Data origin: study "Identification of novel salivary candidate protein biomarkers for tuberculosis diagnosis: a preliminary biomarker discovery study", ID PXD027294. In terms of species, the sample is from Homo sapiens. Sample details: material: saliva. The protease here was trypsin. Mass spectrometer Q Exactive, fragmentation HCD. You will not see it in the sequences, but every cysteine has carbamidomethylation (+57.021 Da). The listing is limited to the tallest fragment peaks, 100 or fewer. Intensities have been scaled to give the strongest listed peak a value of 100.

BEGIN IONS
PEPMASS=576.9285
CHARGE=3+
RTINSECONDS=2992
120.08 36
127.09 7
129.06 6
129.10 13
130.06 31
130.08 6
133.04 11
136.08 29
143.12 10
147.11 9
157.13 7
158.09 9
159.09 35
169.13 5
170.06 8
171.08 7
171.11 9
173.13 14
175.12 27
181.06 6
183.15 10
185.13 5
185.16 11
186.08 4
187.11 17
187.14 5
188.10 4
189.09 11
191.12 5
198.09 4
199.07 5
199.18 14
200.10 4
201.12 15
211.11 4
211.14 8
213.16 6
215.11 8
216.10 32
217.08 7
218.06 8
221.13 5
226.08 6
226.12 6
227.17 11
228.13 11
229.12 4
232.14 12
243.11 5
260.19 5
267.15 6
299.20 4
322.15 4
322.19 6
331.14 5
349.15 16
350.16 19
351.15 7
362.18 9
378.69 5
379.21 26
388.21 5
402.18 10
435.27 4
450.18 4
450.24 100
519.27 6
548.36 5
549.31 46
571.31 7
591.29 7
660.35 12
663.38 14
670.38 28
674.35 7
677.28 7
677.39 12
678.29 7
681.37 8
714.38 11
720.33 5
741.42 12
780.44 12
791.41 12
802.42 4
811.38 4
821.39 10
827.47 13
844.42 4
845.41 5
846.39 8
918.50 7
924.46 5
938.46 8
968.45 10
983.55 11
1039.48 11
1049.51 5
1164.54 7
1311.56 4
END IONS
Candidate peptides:
  TNWYDNGSNQVAFGR (99%)
Monoisotopic mass: 1727.7652 Da
Precursor error: -0.9 ppm
Explained intensity: 39%
Bond coverage: 10 of 14
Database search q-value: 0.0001
Cleavage: one end was not made by the enzyme
What each peak is: {"120.08": "immonium F", "136.08": "immonium Y", "158.09": "y1-NH3", "159.09": "immonium W", "175.12": "y1", "188.10": "a2", "198.09": "b2-H2O", "199.07": "b2-NH3", "215.11": "y2-NH3", "216.10": "b2", "232.14": "y2", "362.18": "y3-NH3", "379.21": "y3", "402.18": "b3", "450.24": "y4", "549.31": "y5", "660.35": "y6-NH3", "791.41": "y7", "1049.51": "y10", "1164.54": "y11"}